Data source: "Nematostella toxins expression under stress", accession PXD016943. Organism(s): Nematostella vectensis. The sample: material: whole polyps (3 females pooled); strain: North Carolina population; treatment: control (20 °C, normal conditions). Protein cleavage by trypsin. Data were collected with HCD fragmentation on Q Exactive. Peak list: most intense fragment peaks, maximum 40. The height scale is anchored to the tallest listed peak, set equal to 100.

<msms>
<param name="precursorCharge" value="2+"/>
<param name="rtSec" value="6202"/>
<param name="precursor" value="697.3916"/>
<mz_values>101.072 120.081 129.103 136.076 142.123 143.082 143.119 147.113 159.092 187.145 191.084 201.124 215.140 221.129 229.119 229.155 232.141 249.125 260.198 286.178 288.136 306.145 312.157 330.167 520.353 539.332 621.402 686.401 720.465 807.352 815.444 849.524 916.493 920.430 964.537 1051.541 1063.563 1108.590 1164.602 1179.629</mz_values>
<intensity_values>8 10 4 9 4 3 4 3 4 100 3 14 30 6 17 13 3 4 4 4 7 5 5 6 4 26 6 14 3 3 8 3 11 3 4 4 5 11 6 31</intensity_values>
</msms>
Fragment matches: 120.081 -> immonium F, 129.103 -> y1-H2O+, 147.113 -> y1+, 187.145 -> a2+, 201.124 -> int. VT, 215.140 -> b2+, 221.129 -> int. TF-CO, 229.119 -> int. EV, 249.125 -> int. TF, 260.198 -> y2+, 286.178 -> b3+, 312.157 -> int. EVT-H2O, 330.167 -> int. EVT, 520.353 -> y4+, 621.402 -> y5+, 720.465 -> y6+, 964.537 -> y8+, 1108.590 -> y10+, 1179.629 -> y11+
Likeliest peptide: TIAGSDEVTFILK (prob. 99%)
Modified residues: none; Formula: C63H104N14O21; Theoretical neutral mass: 1392.7500 Da; Mass error: +13.3 ppm; Backbone bonds with an ion: 8 of 12; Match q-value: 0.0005; Protein: Vitellogenin (NEMVEDRAFT_v1g205229, A7S177); Cleavage: one end was not made by the enzyme